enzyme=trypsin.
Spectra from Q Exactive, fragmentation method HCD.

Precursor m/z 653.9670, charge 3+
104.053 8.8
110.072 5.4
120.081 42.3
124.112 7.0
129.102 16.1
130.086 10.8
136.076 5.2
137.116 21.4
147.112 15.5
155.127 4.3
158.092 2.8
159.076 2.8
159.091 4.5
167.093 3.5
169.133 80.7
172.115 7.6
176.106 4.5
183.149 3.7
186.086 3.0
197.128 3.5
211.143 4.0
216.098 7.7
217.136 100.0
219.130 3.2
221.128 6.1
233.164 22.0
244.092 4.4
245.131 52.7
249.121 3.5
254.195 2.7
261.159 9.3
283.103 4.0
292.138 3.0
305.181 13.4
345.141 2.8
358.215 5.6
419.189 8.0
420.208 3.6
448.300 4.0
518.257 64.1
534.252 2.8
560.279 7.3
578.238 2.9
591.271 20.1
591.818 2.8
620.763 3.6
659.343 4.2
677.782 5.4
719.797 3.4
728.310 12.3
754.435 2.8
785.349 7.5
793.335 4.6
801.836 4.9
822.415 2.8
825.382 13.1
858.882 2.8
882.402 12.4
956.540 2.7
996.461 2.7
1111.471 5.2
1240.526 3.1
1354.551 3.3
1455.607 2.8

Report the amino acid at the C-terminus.
It is lysine (K).

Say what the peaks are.
147.11  y1
305.18  y3
420.21  y4
534.25  y5
591.27  y6
785.35  y7
882.40  y8
1111.47  y10
1240.53  y11
620.76  y11++
1354.55  y12
677.78  y12++
1455.61  y13
728.31  y13++
801.84  y14++
245.13  b2
358.22  b3
129.10  y1-H2O
130.09  y1-NH3
719.80  y13-NH3++
793.34  y14-NH3++
217.14  a2
159.08  int(SA)
216.10  int(TN)
221.13  int(FT-CO)
233.16  int(LF-CO)
244.09  int(NE)
249.12  int(FT)
261.16  int(LF)
292.14  int(PH(cam))
345.14  int(TNE)
104.05  M immonium
110.07  H immonium
120.08  F immonium

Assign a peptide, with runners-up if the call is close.
IMLFTNEDNPH(cam)GNDSAK 90%

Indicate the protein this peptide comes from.
X-ray repair cross-complementing protein 6 (XRCC6, P12956), residues 166 to 182.

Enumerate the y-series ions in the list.
y1, y3, y4, y5, y6, y7, y8, y10, y11, y12, y13 and y14.

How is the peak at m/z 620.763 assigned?
Ion: y11++. m/z: 620.763. Corresponds to the last 11 residues (EDNPHGNDSAK), charge 2+.